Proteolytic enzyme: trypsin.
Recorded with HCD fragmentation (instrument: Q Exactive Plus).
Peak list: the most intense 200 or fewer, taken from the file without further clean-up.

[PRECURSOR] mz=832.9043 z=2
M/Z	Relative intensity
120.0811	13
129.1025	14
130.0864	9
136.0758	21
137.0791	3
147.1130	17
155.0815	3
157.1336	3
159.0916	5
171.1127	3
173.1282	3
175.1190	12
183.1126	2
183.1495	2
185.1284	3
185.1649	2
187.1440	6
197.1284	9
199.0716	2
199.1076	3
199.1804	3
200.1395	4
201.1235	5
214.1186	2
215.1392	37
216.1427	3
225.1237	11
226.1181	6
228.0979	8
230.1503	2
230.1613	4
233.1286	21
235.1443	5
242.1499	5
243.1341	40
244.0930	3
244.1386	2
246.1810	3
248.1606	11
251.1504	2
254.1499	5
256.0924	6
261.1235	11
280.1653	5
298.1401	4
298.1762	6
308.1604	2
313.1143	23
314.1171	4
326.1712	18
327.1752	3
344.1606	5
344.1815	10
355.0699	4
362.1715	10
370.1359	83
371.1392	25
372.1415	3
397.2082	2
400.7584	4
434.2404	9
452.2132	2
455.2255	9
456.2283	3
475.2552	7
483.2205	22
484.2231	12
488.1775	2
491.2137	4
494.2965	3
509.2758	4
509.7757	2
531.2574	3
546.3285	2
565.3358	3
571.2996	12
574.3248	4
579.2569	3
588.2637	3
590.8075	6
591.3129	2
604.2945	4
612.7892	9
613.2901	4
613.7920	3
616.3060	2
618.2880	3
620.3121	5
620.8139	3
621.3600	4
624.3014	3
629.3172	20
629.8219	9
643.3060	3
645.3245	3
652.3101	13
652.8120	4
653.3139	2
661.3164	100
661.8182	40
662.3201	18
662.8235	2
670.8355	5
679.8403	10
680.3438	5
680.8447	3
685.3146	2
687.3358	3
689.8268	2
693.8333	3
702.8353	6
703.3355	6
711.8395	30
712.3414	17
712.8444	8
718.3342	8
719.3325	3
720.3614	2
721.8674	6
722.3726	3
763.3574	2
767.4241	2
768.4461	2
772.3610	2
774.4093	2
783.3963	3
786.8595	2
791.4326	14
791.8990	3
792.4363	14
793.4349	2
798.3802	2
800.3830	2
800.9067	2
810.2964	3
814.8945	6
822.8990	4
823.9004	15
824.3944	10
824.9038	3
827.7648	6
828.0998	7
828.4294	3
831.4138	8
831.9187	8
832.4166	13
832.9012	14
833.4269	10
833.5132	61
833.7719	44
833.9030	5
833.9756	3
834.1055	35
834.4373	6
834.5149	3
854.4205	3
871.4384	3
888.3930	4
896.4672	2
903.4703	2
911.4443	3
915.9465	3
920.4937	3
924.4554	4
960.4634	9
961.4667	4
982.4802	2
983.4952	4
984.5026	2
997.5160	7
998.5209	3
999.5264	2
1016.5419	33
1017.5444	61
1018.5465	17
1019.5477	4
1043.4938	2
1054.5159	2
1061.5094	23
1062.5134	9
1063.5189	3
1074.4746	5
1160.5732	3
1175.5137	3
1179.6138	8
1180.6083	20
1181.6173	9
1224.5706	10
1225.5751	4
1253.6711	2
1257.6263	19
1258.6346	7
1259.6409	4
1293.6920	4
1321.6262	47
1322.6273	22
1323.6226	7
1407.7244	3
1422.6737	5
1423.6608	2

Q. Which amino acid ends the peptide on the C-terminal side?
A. K = lysine.

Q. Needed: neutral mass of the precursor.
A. Taking the proton mass 1.00728 off the m/z and then multiplying by 2 gives 1663.794 Da.

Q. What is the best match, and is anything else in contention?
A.
- ELTPYTELM[Oxidation]HWTK | near certain

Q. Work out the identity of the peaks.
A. [(129.1025, "y1-H2O"), (130.0864, "y1-NH3"), (136.0758, "imm(Y)"), (137.0791, "imm(Y) 13C"), (147.1130, "y1"), (159.0916, "imm(W)"), (171.1127, "internal-TP-CO"), (199.1076, "internal-TP"), (215.1392, "a2"), (216.1427, "a2 13C"), (225.1237, "b2-H2O"), (230.1503, "y2-H2O"), (233.1286, "internal-PY-CO"), (243.1341, "b2"), (244.1386, "b2 13C"), (248.1606, "y2"), (261.1235, "internal-PY"), (326.1712, "b3-H2O"), (327.1752, "b3-H2O 13C"), (344.1606, "internal-TPY-H2O"), (344.1815, "b3"), (362.1715, "internal-TPY"), (434.2404, "y3"), (475.2552, "internal-LTPY"), (491.2137, "internal-PYTE"), (531.2574, "y8++"), (571.2996, "y4"), (604.2945, "b5"), (612.7892, "y9++"), (613.2901, "y9++ 13C"), (613.7920, "y9++ 13C2"), (629.3172, "y10-CH4SO++"), (629.8219, "y10-CH4SO++ 13C"), (652.3101, "y10-H2O++"), (652.8120, "y10-H2O++ 13C"), (653.3139, "y10-H2O++ 13C2"), (661.3164, "y10++"), (661.8182, "y10++ 13C"), (662.3201, "y10++ 13C2"), (662.8235, "y10++ 13C3"), (679.8403, "y11-CH4SO++"), (680.3438, "y11-CH4SO++ 13C"), (680.8447, "y11-CH4SO++ 13C2"), (687.3358, "b6-H2O"), (702.8353, "y11-H2O++"), (703.3355, "y11-H2O++ 13C"), (711.8395, "y11++"), (712.3414, "y11++ 13C"), (712.8444, "y11++ 13C2"), (718.3342, "y5"), (719.3325, "y5 13C"), (767.4241, "y6-CH4SO"), (800.9067, "precursor-CH4SO++"), (823.9004, "precursor-H2O++"), (832.9012, "precursor++"), (896.4672, "y7-CH4SO"), (960.4634, "y7"), (961.4667, "y7 13C"), (997.5160, "y8-CH4SO"), (998.5209, "y8-CH4SO 13C"), (999.5264, "y8-CH4SO 13C2"), (1043.4938, "y8-H2O"), (1061.5094, "y8"), (1062.5134, "y8 13C"), (1063.5189, "y8 13C2"), (1160.5732, "y9-CH4SO"), (1224.5706, "y9"), (1225.5751, "y9 13C"), (1257.6263, "y10-CH4SO"), (1258.6346, "y10-CH4SO 13C"), (1259.6409, "y10-CH4SO 13C2"), (1321.6262, "y10"), (1322.6273, "y10 13C"), (1323.6226, "y10 13C2"), (1422.6737, "y11")]

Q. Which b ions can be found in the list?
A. b2, b3 and b5.

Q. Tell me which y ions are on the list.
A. y1, y2, y3, y4, y5, y7, y8, y9, y10 and y11.